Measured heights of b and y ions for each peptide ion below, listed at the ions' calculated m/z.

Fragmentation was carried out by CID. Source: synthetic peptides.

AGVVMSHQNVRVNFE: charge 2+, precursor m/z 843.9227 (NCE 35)
m/z 295.129 (I 34) "y2"
m/z 327.203 (I 33) "b4"
m/z 409.172 (I 13) "y3"
m/z 439.230 (I 2) "y7^2"
m/z 458.243 (I 24) "b5"
m/z 503.259 (I 11) "y8^2"
m/z 508.240 (I 24) "y4"
m/z 512.256 (I 15) "b10^2"
m/z 545.275 (I 18) "b6"
m/z 571.789 (I 91) "y9^2"
m/z 590.306 (I 225) "b11^2"
m/z 615.305 (I 105) "y10^2"
m/z 639.840 (I 157) "b12^2"
m/z 664.341 (I 574) "y5"
m/z 680.825 (I 209) "y11^2"
m/z 682.334 (I 170) "b7"
m/z 696.862 (I 1000) "b13^2"
m/z 730.359 (I 358) "y12^2"
m/z 763.410 (I 184) "y6"
m/z 770.396 (I 808) "b14^2"
m/z 779.893 (I 208) "y13^2"
m/z 808.404 (I 91) "y14^2"
m/z 810.393 (I 224) "b8"
m/z 877.453 (I 398) "y7"
m/z 924.436 (I 105) "b9"
m/z 1005.511 (I 446) "y8"
m/z 1023.504 (I 340) "b10"
m/z 1142.570 (I 399) "y9"
m/z 1179.605 (I 110) "b11"
m/z 1229.602 (I 491) "y10"
m/z 1278.674 (I 98) "b12"
m/z 1360.643 (I 243) "y11"
m/z 1392.716 (I 17) "b13"
m/z 1459.711 (I 28) "y12"
m/z 1539.785 (I 4) "b14"

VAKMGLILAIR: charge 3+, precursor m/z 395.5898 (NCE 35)
m/z 150.108 (I 1) "b3^2"
m/z 171.113 (I 56) "b2"
m/z 175.119 (I 27) "y1"
m/z 180.124 (I 10) "y3^2"
m/z 215.628 (I 2) "b4^2"
m/z 236.666 (I 471) "y4^2"
m/z 244.138 (I 1) "b5^2"
m/z 288.203 (I 265) "y2"
m/z 293.208 (I 206) "y5^2"
m/z 299.208 (I 33) "b3"
m/z 300.681 (I 62) "b6^2"
m/z 357.223 (I 376) "b7^2"
m/z 359.240 (I 892) "y3"
m/z 378.261 (I 28) "y7^2"
m/z 413.765 (I 326) "b8^2"
m/z 430.248 (I 28) "b4"
m/z 443.781 (I 16) "y8^2"
m/z 449.283 (I 62) "b9^2"
m/z 472.324 (I 1000) "y4"
m/z 487.270 (I 10) "b5"
m/z 505.825 (I 9) "b10^2"
m/z 507.828 (I 319) "y9^2"
m/z 543.347 (I 467) "y10^2"
m/z 585.408 (I 103) "y5"
m/z 600.354 (I 372) "b6"
m/z 698.492 (I 24) "y6"
m/z 713.438 (I 407) "b7"
m/z 755.514 (I 6) "y7"
m/z 826.522 (I 11) "b8"
m/z 886.554 (I 7) "y8"
m/z 897.559 (I 3) "b9"

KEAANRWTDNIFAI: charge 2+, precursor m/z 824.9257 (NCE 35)
m/z 258.145 (I 8) "b2"
m/z 329.182 (I 11) "b3"
m/z 350.207 (I 32) "y3"
m/z 400.219 (I 12) "b4"
m/z 463.292 (I 7) "y4"
m/z 479.249 (I 10) "b8^2"
m/z 514.262 (I 15) "b5"
m/z 536.762 (I 20) "b9^2"
m/z 568.298 (I 7) "y9^2"
m/z 577.334 (I 46) "y5"
m/z 593.784 (I 94) "b10^2"
m/z 625.320 (I 5) "y10^2"
m/z 650.326 (I 402) "b11^2"
m/z 660.838 (I 8) "y11^2"
m/z 670.363 (I 58) "b6"
m/z 692.361 (I 37) "y6"
m/z 696.357 (I 8) "y12^2"
m/z 723.860 (I 1000) "b12^2"
m/z 759.378 (I 937) "b13^2"
m/z 793.409 (I 38) "y7"
m/z 856.442 (I 53) "b7"
m/z 957.490 (I 59) "b8"
m/z 979.488 (I 11) "y8"
m/z 1072.517 (I 278) "b9"
m/z 1135.589 (I 19) "y9"
m/z 1186.560 (I 46) "b10"
m/z 1249.632 (I 22) "y10"
m/z 1299.644 (I 115) "b11"
m/z 1320.670 (I 18) "y11"
m/z 1391.707 (I 52) "y12"
m/z 1446.712 (I 11) "b12"
m/z 1517.750 (I 3) "b13"
m/z 1520.749 (I 35) "y13"